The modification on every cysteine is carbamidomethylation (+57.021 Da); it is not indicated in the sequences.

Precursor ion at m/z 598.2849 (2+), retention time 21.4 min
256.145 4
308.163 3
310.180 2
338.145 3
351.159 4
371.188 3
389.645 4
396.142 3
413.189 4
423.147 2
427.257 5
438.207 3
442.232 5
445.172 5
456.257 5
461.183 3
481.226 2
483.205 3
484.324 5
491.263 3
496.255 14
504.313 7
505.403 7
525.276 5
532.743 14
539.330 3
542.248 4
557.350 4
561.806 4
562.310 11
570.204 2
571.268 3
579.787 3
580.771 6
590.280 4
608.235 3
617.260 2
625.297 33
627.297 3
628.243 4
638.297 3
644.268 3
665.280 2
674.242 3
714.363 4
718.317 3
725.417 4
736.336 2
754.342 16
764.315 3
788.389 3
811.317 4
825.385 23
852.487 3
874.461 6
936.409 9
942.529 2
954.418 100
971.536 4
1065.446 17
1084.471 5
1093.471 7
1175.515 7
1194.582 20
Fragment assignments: 310.180 y2, 496.255 y3, 625.297 y4, 754.342 y5, 825.385 y6, 413.189 y6++, 954.418 y7, 371.188 b3, 442.232 b4, 571.268 b5, 736.336 y5-H2O, 936.409 y7-H2O, 1065.446 y8-NH3, 532.743 y8-H2O++, 445.172 int. EEW, 608.235 int. EEWY
Peptide: LQEAEEWYK, confident, 99%
Modifications: none
Calculated monoisotopic mass: 1194.5557 Da
Error: -0.4 ppm
Bond coverage: 6 of 8
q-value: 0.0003
Specificity: one end was not made by the enzyme

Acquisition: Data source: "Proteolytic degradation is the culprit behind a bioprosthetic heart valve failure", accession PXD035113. The sample material stems from Homo sapiens. Protease: trypsin. What were the spectra measured on? maXis.